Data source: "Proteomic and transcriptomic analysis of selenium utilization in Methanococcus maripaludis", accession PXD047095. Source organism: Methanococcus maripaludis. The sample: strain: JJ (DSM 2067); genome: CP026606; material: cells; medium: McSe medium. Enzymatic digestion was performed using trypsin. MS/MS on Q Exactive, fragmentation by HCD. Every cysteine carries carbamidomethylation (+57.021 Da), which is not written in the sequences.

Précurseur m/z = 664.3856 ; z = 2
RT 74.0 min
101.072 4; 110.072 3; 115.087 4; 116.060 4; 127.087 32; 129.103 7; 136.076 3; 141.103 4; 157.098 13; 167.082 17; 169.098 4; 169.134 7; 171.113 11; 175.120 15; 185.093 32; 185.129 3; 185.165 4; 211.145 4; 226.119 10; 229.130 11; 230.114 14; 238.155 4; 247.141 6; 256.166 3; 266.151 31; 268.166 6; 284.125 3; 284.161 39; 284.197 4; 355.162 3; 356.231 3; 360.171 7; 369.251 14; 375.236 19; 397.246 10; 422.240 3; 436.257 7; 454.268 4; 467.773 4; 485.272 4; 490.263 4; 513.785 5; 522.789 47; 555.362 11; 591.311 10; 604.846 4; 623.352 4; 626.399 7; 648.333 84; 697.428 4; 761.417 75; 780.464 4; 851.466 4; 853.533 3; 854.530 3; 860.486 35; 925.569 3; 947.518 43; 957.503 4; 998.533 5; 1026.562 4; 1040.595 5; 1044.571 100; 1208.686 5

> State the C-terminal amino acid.
R, arginine.

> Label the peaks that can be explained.
y(1) = 175.12, y(3) = 375.24, y(4) = 490.26, y(5) = 591.31, y(6) = 648.33, y(7) = 761.42, y(8) = 860.49, y(9) = 947.52, y(10) = 1044.57, y(10)^2 = 522.79, b(2) = 171.11, b(3) = 284.20, y(10)-H2O = 1026.56, y(10)-H2O^2 = 513.79, internal-PS-CO = 157.10, internal-PS-H2O = 167.08, internal-PS = 185.09, internal-IP = 211.15, internal-PSV-H2O = 266.15, internal-GIP = 268.17, internal-PSV = 284.16, internal-IPSV = 397.25, internal-PSVIG = 454.27

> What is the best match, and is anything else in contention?
LGIPSVIGTDSIR
Confidence: confident, 99%

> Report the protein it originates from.
2-phosphoglycerate kinase (pgk2, Q6LXC1), residues 118 to 130.

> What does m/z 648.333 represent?
For m/z 648.333, the assignment is y(6): the last 6 residues (GTDSIR), charge 1+.

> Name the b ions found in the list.
b2 and b3.